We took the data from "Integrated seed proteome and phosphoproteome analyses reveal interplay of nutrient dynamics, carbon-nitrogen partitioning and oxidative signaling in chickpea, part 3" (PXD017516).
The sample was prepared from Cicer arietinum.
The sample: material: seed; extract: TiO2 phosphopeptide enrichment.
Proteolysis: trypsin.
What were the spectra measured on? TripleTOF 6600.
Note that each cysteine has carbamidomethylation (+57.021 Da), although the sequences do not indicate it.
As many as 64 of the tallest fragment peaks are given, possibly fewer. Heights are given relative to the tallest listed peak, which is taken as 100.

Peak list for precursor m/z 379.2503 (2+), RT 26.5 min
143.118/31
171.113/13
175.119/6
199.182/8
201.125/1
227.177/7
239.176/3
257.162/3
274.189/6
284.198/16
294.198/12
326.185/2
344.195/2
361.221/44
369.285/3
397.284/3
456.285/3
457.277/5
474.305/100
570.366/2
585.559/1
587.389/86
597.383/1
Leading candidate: GLILSVR (firm)
Monoisotopic mass: 756.4858 Da
Error: +0.4 ppm
Matched intensity: 97%
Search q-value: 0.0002
Ions assigned:
m/z 175.119: y1
m/z 274.189: y2
m/z 361.221: y3
m/z 474.305: y4
m/z 587.389: y5
m/z 294.198: y5²⁺
m/z 171.113: b2
m/z 284.198: b3
m/z 397.284: b4
m/z 257.162: y2-NH3
m/z 344.195: y3-NH3
m/z 457.277: y4-NH3
m/z 570.366: y5-NH3
m/z 143.118: a2
m/z 369.285: a4
m/z 199.182: int LI-CO
m/z 201.125: int LS
m/z 227.177: int LI